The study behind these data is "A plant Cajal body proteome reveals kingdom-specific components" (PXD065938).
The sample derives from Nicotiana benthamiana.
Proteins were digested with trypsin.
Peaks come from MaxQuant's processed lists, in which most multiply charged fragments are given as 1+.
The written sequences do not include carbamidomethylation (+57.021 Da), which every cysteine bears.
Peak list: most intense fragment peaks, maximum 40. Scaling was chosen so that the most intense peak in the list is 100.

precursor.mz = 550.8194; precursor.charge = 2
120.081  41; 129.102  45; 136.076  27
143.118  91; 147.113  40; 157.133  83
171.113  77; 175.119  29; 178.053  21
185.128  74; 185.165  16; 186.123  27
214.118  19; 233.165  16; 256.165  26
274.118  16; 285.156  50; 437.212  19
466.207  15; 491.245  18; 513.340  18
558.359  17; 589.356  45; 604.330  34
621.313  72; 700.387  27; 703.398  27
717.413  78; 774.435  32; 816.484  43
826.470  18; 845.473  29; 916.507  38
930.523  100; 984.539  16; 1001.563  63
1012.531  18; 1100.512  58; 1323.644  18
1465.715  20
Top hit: VANVQSLLEK (0.99)
Modified residues: none | Formula: C48H85N13O16 | Theoretical neutral mass: 1099.6237 Da | Mass error: +0.5 ppm | Bonds covered: 6 of 9 | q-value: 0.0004 | Order taken from the database: S6-E9
What each peak is: y1 = 147.113; y5 = 589.356; y6 = 717.413; y7 = 816.484; y8 = 930.523; y9 = 1001.563; b2 = 171.113; b3 = 285.156; y1-H2O = 129.102; y6-NH3 = 700.387; y9-NH3 = 984.539; a2 = 143.118; internal-NV-CO = 186.123; internal-NV = 214.118